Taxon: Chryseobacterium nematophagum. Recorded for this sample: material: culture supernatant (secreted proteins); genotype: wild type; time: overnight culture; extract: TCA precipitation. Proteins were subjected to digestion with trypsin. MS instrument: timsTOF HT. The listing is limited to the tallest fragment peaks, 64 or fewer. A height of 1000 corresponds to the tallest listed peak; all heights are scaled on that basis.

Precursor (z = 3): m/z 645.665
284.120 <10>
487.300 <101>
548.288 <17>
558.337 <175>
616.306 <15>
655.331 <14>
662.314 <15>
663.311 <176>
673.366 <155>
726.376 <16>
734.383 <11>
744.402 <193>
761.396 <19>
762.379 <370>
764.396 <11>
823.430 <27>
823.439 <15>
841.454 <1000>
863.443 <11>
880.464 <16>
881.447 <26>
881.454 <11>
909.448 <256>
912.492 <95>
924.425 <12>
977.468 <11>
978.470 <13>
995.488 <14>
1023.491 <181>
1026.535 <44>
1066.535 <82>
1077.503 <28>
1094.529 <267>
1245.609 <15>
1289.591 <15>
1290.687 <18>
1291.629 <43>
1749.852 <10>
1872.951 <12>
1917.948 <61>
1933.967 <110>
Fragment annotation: 487.300 is y(4); 558.337 is y(5); 673.366 is y(6); 744.402 is y(7); 841.454 is y(8); 912.492 is y(9); 1026.535 is y(10); 548.288 is b(4); 663.311 is b(5); 762.379 is b(6); 909.448 is b(7); 1023.491 is b(8); 1094.529 is b(9); 823.439 is y(8)-H2O; 1077.503 is b(9)-NH3; 734.383 is a(6); 881.454 is a(7); 1066.535 is a(9)
Proposed peptide: VRYEN(deam)VFNAPADAPSKR 0.98
Modifications: deamidation on N5; Calculated monoisotopic mass: 1933.9646 Da; Cleavages seen: 10 of 16; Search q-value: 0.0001; From protein: DUF4377 domain-containing protein (D1632_17330, A0A3M7L5R5); Protein positions: 147-163; Precursor neutral mass: 1933.973 Da; Order not fixed by the main ion series: V1-E4, P14-R17